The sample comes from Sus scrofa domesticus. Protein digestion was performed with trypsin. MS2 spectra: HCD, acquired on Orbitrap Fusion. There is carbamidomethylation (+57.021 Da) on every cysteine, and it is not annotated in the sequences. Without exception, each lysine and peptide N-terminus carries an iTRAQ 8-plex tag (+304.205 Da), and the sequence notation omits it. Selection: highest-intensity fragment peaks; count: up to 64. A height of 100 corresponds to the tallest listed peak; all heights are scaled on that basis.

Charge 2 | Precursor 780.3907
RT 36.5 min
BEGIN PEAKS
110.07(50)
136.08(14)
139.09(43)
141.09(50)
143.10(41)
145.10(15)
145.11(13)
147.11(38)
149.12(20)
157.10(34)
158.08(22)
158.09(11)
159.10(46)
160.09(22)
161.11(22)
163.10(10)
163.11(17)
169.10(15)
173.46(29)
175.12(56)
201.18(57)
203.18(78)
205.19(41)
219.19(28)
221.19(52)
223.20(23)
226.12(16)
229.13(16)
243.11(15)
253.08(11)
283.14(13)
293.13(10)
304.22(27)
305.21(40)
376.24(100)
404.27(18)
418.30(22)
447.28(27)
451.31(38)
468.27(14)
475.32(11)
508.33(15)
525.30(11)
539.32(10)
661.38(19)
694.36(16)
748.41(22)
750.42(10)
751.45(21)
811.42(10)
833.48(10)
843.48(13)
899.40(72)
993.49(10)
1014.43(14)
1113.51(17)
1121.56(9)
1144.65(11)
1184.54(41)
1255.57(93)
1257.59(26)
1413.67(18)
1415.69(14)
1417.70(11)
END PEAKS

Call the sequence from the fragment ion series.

The precursor at m/z 780.3907 with charge 2+ has a neutral mass of 1558.767 Da.

From a start of water plus a proton (19.018), the y ions read from the C-terminal end:
y1 175.12: +156.10 = R
y? 899.40: +724.28 = a gap of unknown composition
y? 1014.43: +115.03 = D
y? 1113.51: +99.08 = V
y? 1184.54: +71.03 = A
MH+ - last y ion: 375.23 = A with the terminal +304.21

The b ions, taken from the N-terminus, build up from a proton (1.007):
b1 376.24: +375.23 = A with the terminal +304.21
b2 447.28: +71.04 = A
b4 661.38: +214.10 = possibly D + V
b5 748.41: +87.03 = S
b7 993.49: +245.08 = possibly M + N
b8 1121.56: +128.07 = Q
Final b -> MH+ less water: 420.20 = a gap of unknown composition

Across the two ladders, b 1121.56 to the complement of y 175.12: 264.10 = possibly T + Y

The steps fix AAVDS(245.08 Da)Q(264.10 Da)R, where a mass stands for residues that they leave open.

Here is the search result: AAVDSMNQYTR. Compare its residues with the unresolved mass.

MN accounts for the 245.08 gap (calc. 245.083).
YT accounts for the 264.10 gap (calc. 264.111).
Calculated mass 1558.772 Da; observed 1558.767 Da.

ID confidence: 0.99
Labelled peaks: 136.08: immonium Y | 158.09: y1-NH3 | 175.12: y1 | 376.24: b1 | 447.28: b2 | 661.38: b4 | 748.41: b5 | 899.40: y7 | 993.49: b7 | 1014.43: y8 | 1113.51: y9 | 1121.56: b8 | 1184.54: y10